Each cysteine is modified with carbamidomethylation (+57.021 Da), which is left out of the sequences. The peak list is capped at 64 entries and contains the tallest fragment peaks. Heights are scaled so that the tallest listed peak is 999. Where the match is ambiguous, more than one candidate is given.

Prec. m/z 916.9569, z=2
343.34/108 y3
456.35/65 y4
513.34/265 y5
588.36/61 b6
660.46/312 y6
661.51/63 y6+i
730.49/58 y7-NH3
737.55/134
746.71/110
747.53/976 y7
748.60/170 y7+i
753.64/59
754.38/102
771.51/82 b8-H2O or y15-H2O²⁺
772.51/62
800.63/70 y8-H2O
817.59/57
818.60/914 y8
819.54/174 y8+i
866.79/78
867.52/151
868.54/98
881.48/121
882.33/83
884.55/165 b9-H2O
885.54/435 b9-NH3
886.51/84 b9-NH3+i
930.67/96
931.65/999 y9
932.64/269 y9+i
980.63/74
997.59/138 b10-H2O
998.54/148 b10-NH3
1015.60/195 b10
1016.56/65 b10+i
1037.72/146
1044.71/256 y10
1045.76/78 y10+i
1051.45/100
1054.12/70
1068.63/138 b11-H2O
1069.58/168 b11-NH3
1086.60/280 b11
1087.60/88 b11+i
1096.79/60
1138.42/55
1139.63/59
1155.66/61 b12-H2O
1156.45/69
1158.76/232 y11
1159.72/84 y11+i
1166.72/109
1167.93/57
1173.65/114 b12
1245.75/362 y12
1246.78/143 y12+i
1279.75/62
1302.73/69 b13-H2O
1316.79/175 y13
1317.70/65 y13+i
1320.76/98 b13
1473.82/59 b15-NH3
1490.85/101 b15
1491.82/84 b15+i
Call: GDTDQASNILASFGLSAR[Label:13C(6)15N(4)] (0.99)
Modifications: a heavy SILAC label on R18 | Formula: C70[13C]6H123N19[15N]4O29 | Precursor error: +2.9 ppm | Intensity explained: 81% | Bond coverage: 11 of 17 | Neutral mass: 1831.899 Da

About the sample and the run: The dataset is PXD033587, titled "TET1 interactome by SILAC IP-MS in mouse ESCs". Species sampled: Mus musculus. The study asks whether TET1 has catalytic activity-independent functions at bivalent genes in mouse embryonic stem cells by mapping its protein interactome. FLAG-tagged TET1 immunoprecipitates were compared with empty-vector immunoprecipitates by SILAC, in two label-swapped biological replicates. The sample: material: embryonic stem cells; silac mix: empty vector IP (light) vs Tet1 FLAG IP (heavy). Digestion: trypsin. Instrument: LTQ Orbitrap Velos; fragmentation: CID. The fragment scans are low resolution (about ±0.5 m/z).